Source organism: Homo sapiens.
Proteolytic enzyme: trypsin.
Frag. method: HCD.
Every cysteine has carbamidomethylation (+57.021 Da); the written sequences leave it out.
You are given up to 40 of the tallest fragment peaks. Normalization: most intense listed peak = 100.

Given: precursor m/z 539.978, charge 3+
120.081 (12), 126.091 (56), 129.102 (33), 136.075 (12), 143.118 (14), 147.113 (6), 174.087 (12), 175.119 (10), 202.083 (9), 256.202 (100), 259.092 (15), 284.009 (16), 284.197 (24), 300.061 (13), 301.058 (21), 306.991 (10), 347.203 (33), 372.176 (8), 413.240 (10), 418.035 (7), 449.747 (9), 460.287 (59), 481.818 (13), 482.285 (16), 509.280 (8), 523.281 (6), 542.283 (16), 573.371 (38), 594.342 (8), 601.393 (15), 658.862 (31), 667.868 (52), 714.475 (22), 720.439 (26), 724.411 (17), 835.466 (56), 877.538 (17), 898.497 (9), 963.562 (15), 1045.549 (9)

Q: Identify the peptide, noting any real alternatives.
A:
  [Acetyl]-KIEEIKDFLLTAR (confidence 0.98)

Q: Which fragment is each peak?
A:
175.119,y1
347.203,y3
460.287,y4
573.371,y5
720.439,y6
835.466,y7
963.562,y8
482.285,y8²⁺
667.868,y11²⁺
724.411,y12²⁺
284.197,b2
413.240,b3
542.283,b4
449.747,b7²⁺
1045.549,b8
523.281,b8²⁺
594.342,y10-H2O²⁺
658.862,y11-H2O²⁺
143.118,a1
256.202,a2
259.092,internal EE
372.176,internal IEE
120.081,F immonium

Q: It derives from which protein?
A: Large ribosomal subunit protein eL38 (RPL38, P63173), residues 4 to 16.

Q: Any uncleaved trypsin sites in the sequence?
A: 2 altogether: after K1 and K6.